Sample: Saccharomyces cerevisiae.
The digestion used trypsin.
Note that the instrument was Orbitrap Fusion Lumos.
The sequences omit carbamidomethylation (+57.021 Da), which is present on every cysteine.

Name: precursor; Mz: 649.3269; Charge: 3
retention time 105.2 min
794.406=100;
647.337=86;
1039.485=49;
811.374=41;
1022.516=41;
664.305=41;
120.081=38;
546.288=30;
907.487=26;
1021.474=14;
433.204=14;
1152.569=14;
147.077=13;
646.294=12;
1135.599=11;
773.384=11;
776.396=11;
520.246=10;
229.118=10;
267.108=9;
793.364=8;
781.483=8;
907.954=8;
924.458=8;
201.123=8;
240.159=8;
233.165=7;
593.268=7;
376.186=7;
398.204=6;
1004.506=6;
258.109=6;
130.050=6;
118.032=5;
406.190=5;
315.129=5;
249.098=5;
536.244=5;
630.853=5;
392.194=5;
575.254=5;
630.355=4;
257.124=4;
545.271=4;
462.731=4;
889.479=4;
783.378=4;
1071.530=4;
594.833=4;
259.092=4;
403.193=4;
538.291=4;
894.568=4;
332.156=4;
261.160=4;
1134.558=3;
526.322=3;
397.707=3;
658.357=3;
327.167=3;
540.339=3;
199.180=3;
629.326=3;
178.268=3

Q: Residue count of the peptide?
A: 16 amino acid residues.

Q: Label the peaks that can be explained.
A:
- y3 +REE, 433.204
- y4 +I, 546.288
- y5 +T, 647.337
- y6 +F, 794.406
- y6^2+, 397.707
- y7 +L, 907.487
- y8 +D, 1022.516
- y9 +L, 1135.599
- b2 +EH, 267.108
- b5 +PTQ, 593.268
- b6 +A, 664.305
- b7 +F, 811.374
- b7^2+, 406.190
- b8 +L, 924.458
- b8^2+, 462.731
- b9 +D, 1039.485
- b9^2+, 520.246
- b10 +L, 1152.569
- y1-18, 130.050
- y2-18, 259.092
- y5-18, 629.326
- y6-18, 776.396
- y7-18, 889.479
- y8-18, 1004.506
- b2-18, 249.098
- b5-18, 575.254
- b6-18, 646.294
- b7-18, 793.364
- b9-18, 1021.474
- b10-18, 1134.558
- a7, 783.378
- internal LD-28, 201.123
- internal LD, 229.118
- internal FL-28, 233.165
- internal FL, 261.160
- internal PTQ, 327.167
- internal FLD, 376.186
- internal PTQA, 398.204
- internal PTQAF, 545.271
- internal PTQAFL, 658.357
- F immonium, 120.081

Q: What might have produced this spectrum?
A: EHPTQAFLDLFTIREE
Probability: 99%